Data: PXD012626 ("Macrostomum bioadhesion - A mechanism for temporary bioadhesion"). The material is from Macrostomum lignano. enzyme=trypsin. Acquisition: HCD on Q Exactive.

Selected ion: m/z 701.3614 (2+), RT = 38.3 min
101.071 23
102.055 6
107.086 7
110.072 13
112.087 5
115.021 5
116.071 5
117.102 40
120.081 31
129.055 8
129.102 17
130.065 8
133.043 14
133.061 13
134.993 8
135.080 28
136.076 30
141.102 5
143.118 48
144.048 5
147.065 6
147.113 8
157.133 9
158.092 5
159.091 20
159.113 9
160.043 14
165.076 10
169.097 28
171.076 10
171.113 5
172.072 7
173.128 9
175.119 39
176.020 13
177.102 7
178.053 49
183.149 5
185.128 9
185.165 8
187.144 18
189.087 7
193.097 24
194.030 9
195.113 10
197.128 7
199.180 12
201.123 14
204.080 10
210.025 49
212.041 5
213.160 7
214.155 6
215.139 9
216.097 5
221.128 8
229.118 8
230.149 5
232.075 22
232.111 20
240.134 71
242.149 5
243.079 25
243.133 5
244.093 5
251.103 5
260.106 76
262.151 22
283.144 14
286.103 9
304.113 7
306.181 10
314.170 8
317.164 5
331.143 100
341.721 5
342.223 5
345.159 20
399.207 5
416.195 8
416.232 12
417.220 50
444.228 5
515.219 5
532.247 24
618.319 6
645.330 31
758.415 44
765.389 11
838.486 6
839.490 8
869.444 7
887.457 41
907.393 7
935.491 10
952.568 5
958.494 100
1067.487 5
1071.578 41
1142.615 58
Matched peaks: 175.119 = y1 +R, 417.220 = y3 +QN, 532.247 = y4 +D, 645.330 = y5 +I, 758.415 = y6 +I, 887.457 = y7 +E, 958.494 = y8 +A, 1071.578 = y9 +I, 1142.615 = y10 +A, 260.106 = b2 +VC[Carbamidomethyl], 331.143 = b3 +A, 444.228 = b4 +I, 158.092 = y1-NH3, 399.207 = y3-H2O, 515.219 = y4-NH3, 869.444 = y7-H2O, 232.111 = a2, 416.232 = a4, 314.170 = internal-IAE, 345.159 = internal-C[Carbamidomethyl]AI, 416.195 = internal-C[Carbamidomethyl]AIA, 101.071 = immonium Q, 102.055 = immonium E, 112.087 = immonium R-NH3, 133.043 = immonium C(cam)
Candidate sequences: {"VC[Carbamidomethyl]AIAEIIDQNR": "almost certain"}
Mods: carbamidomethylation on C2
Elemental formula: C58H100N18O20S
Monoisotopic mass: 1400.7082 Da
Precursor error: +0.0 ppm
Cleavages seen: 9 of 11
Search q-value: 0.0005
Observed mass: 1400.708 Da